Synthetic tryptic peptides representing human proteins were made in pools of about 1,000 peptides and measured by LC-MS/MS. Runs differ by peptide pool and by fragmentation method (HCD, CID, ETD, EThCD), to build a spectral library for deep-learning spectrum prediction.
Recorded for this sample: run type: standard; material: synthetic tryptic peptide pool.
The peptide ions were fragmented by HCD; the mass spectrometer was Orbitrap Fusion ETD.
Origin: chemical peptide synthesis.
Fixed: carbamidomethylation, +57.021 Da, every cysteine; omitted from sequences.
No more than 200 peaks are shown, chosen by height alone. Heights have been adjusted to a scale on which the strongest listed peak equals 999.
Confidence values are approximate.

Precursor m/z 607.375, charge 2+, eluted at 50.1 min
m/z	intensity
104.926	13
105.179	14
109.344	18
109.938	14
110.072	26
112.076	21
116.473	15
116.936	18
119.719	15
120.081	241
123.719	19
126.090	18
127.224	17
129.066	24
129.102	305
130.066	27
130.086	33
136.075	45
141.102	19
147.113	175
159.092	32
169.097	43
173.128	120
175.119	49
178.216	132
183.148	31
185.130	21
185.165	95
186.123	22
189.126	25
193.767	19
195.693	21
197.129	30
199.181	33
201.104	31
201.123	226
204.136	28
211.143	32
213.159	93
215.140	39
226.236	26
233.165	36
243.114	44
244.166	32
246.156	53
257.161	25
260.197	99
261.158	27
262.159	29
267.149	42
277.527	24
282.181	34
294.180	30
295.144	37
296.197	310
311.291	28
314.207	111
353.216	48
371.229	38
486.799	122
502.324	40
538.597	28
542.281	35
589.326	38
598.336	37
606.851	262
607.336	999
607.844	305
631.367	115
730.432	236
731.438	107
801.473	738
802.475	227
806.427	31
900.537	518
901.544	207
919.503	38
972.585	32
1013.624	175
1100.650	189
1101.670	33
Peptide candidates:
1. LSIVAVELELK (confidence 99%)
PTMs: none | Chemical formula: C56H100N12O17 | Cleavages seen: 9 of 10 | Stretches of unproven order: L8-E9
Ion assignments: y7 = 801.473, y8 = 900.537, b3-H2O = 296.197, y1-H2O = 129.102, y6 = 730.432, y7 isotope = 802.475, b2 = 201.123, y8 isotope = 901.544, y10 = 1100.650, y1 = 147.113, y9 = 1013.624, a2 = 173.128, y5 = 631.367, b3 = 314.207, y6 isotope = 731.438, y2 = 260.197, internal IV-CO = 185.165, internal IV = 213.159, y4 = 502.324, y3-H2O = 371.229, y10 isotope = 1101.670, y1-NH3 = 130.086